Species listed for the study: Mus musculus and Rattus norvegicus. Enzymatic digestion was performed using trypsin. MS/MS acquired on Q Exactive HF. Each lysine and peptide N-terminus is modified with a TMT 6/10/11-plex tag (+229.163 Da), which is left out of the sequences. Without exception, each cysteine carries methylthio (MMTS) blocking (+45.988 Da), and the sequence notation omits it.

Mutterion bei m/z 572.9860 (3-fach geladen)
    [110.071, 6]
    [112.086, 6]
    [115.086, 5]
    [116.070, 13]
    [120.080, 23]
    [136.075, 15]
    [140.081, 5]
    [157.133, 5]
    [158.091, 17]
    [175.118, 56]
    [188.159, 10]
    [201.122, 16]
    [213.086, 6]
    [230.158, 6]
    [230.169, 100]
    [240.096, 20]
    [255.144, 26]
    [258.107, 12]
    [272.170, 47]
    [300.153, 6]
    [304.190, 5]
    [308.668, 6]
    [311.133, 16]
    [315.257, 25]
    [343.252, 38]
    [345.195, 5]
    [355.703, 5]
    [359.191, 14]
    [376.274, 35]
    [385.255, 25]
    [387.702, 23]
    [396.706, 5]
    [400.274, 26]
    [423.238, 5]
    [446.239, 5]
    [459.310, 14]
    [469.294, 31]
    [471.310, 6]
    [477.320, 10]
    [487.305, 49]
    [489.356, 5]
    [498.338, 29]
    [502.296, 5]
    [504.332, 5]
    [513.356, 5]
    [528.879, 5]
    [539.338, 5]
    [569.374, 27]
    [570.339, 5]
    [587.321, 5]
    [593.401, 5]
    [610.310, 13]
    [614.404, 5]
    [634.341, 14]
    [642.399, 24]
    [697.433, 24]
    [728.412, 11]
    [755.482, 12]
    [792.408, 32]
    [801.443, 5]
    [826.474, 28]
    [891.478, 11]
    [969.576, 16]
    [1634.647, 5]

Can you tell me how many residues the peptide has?
14 residues.

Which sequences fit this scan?
IGSM(+15.99)TGVEQALLPR [confident]

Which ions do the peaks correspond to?
112.086 imm R-NH3; 158.091 y1-NH3; 175.118 y1; 230.169 cleaved tag; 240.096 internal EQ-H2O; 255.144 y2-NH3; 258.107 internal EQ; 272.170 y2; 315.257 a1; 343.252 b1; 385.255 y3; 400.274 b2; 459.310 a3; 469.294 b3-H2O; 487.305 b3; 498.338 y4; 569.374 y5; 570.339 b4-CH4SO; 634.341 b4; 697.433 y6; 728.412 b6-CH4SO; 792.408 b6; 826.474 y7; 891.478 b7

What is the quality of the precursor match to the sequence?
The m/z calculates to 572.9887, so the error is -4.7 ppm.

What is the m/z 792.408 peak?
m/z 792.408, ion b6, the first 6 residues (IGSMTG), charge 1+.